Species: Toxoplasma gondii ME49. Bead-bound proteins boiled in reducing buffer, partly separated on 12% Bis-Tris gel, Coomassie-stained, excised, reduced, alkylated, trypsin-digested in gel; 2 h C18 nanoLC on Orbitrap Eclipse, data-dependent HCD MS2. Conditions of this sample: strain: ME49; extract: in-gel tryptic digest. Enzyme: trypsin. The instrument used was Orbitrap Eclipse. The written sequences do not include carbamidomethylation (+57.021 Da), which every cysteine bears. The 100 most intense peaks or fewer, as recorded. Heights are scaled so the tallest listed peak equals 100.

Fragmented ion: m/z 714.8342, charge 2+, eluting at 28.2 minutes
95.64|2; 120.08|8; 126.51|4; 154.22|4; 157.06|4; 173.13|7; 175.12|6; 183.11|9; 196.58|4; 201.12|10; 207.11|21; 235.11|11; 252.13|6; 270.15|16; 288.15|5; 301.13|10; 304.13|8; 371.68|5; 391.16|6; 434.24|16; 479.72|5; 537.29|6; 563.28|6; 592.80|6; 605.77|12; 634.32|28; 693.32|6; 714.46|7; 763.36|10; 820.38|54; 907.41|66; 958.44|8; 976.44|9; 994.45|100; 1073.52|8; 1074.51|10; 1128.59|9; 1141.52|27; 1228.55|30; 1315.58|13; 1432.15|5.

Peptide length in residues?
14 residues.

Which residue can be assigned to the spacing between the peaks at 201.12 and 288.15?
Gap: 87.03 | Match: serine (S) | Residue mass: 87.03

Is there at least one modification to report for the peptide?
None.

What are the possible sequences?
LSSFSSGEAETASR
Posterior probability: 0.99

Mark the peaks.
120.08 (imm(F)), 173.13 (a2), 175.12 (y1), 183.11 (b2-H2O), 201.12 (b2), 207.11 (internal SF-CO), 235.11 (internal SF), 270.15 (b3-H2O), 288.15 (b3), 434.24 (y4), 563.28 (y5), 605.77 (y12-H2O++), 634.32 (y6), 763.36 (y7), 820.38 (y8), 907.41 (y9), 976.44 (y10-H2O), 994.45 (y10), 1141.52 (y11), 1228.55 (y12), 1315.58 (y13)

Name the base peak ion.
The m/z 994.45 peak is y10, meaning the last 10 residues (SSGEAETASR), charge 1+.

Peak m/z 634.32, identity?
Peak at m/z 634.32, assigned y6: the last 6 residues (AETASR), charge 1+.

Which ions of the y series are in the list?
y1, y4, y5, y6, y7, y8, y9, y10, y11, y12 and y13.